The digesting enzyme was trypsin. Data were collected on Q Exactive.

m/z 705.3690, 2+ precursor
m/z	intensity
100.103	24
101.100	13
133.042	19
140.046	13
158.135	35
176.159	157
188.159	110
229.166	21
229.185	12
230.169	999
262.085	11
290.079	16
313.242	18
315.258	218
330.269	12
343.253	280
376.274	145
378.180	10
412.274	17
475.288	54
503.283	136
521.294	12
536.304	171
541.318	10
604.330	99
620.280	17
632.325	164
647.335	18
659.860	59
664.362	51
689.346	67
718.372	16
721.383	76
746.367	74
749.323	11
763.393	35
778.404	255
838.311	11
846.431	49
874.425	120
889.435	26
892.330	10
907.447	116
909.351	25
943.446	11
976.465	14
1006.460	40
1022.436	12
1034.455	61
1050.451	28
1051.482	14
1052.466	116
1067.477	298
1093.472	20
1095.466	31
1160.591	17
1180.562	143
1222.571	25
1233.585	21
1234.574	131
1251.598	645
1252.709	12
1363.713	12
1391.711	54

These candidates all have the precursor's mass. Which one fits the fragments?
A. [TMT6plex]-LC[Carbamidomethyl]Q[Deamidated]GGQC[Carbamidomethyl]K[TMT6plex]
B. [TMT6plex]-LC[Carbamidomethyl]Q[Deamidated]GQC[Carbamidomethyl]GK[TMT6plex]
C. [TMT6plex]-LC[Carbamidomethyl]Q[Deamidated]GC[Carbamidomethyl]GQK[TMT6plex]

The answer is A.

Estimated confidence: secure
What each peak is: 376.274 -> y(1) +K[TMT6plex] | 536.304 -> y(2) +C[Carbamidomethyl] | 664.362 -> y(3) +Q | 721.383 -> y(4) +G | 778.404 -> y(5) +G | 907.447 -> y(6) +Q[Deamidated] | 1067.477 -> y(7) +C[Carbamidomethyl] | 343.253 -> b(1) +[TMT6plex]-L | 503.283 -> b(2) +C[Carbamidomethyl] | 632.325 -> b(3) +Q[Deamidated] | 689.346 -> b(4) +G | 746.367 -> b(5) +G | 874.425 -> b(6) +Q | 1034.455 -> b(7) +C[Carbamidomethyl] | 647.335 -> y(3)-NH3 | 1050.451 -> y(7)-NH3 | 315.258 -> a(1) | 475.288 -> a(2) | 604.330 -> a(3) | 718.372 -> a(5) | 846.431 -> a(6) | 1006.460 -> a(7) | 262.085 -> int C[Carbamidomethyl]Q[Deamidated]-CO | 290.079 -> int C[Carbamidomethyl]Q[Deamidated] | 133.042 -> imm(C(cam)) | 230.169 -> cleaved tag